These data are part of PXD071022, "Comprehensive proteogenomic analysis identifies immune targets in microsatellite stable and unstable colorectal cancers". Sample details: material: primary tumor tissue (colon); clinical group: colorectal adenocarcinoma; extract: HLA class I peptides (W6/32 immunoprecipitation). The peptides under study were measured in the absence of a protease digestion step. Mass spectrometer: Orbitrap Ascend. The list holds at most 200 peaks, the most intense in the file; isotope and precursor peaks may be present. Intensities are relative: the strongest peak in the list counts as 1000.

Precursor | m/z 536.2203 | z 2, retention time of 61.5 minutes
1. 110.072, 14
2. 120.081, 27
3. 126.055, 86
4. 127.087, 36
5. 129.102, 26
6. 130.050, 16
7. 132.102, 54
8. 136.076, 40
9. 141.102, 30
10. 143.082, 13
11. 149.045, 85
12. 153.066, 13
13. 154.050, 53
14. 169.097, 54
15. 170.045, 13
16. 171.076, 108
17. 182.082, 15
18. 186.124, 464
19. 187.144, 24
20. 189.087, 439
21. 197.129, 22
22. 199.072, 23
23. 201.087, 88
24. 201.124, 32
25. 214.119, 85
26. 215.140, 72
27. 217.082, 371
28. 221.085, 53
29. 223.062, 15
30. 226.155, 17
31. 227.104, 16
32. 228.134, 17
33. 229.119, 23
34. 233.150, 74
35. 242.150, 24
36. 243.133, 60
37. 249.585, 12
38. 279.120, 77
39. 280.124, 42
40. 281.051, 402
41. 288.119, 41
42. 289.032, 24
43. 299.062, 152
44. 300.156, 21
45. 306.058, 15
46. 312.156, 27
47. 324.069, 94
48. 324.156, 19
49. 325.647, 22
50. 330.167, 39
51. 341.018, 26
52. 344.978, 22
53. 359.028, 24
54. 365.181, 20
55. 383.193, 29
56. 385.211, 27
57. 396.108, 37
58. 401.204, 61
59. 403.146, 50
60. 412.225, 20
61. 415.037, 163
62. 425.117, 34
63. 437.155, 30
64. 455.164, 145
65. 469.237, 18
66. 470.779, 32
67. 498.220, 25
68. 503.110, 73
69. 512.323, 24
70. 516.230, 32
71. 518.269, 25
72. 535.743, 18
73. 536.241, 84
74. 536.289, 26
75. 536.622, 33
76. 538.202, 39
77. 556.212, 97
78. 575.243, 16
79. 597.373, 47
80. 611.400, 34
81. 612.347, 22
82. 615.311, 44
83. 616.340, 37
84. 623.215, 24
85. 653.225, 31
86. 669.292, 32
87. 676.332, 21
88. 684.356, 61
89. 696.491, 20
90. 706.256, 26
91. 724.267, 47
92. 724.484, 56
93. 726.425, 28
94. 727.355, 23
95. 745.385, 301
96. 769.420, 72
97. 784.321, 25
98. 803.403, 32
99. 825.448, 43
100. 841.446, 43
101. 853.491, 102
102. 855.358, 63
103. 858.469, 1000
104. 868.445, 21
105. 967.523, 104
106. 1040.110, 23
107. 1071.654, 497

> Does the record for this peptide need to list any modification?
No, there is none to report.

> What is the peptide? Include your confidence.
SEADLECSFA
Confidence: almost certain, 99%
Other contenders: none

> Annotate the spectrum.
324.156 is y3, 556.212 is y5, 669.292 is y6, 784.321 is y7, 855.358 is y8, 217.082 is b2, 288.119 is b3, 403.146 is b4, 516.230 is b5, 538.202 is y5-18, 199.072 is b2-18, 498.220 is b5-18, 189.087 is a2, 120.081 is immonium F

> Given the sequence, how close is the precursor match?
The error is +3.2 ppm relative to the theoretical m/z of 536.2186.

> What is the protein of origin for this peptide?
WD repeat-containing protein 62 (WDR62, O43379), residues 995 to 1004.